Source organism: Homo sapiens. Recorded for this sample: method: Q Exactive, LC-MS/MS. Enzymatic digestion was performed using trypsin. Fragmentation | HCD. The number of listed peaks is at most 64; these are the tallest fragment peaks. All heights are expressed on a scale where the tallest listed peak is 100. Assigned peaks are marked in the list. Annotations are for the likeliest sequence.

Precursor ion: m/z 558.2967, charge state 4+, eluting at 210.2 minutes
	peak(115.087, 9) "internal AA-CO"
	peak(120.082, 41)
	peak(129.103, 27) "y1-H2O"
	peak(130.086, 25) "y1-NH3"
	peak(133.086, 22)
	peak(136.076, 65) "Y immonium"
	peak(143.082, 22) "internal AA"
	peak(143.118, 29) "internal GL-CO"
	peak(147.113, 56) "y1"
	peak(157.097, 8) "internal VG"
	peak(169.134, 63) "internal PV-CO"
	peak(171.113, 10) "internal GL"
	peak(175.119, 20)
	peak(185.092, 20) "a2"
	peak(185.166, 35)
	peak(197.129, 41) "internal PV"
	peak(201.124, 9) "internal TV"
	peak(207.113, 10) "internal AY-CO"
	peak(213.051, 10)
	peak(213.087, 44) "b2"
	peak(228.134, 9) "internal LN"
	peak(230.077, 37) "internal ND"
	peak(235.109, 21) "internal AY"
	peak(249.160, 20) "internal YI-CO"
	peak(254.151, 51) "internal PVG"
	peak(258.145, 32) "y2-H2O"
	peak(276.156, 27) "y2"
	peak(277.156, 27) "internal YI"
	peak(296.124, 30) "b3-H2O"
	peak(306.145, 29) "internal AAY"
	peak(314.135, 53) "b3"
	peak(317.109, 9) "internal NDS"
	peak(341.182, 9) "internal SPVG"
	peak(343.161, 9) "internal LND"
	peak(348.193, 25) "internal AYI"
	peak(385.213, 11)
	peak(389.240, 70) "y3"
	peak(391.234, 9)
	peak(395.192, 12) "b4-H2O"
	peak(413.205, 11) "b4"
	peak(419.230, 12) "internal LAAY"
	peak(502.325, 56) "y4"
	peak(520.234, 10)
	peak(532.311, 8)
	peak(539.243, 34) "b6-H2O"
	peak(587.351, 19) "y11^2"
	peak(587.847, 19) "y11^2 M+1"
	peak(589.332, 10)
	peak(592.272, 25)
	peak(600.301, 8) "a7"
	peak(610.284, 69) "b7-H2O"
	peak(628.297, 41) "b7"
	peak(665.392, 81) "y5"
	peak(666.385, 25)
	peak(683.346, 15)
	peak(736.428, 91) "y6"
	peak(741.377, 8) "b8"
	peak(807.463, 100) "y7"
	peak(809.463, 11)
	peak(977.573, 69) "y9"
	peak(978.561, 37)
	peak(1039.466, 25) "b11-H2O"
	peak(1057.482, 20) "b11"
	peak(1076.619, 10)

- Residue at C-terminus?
  That is lysine (K).

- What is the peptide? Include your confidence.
  PDTVGSALNDSPVGLAAYILEK - 99%

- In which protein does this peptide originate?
  Epoxide hydrolase 1 (EPHX1, P07099), residues 307 to 328.

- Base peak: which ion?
  m/z 807.463 is due to y7, that is, the last 7 residues (AAYILEK), charge 1+.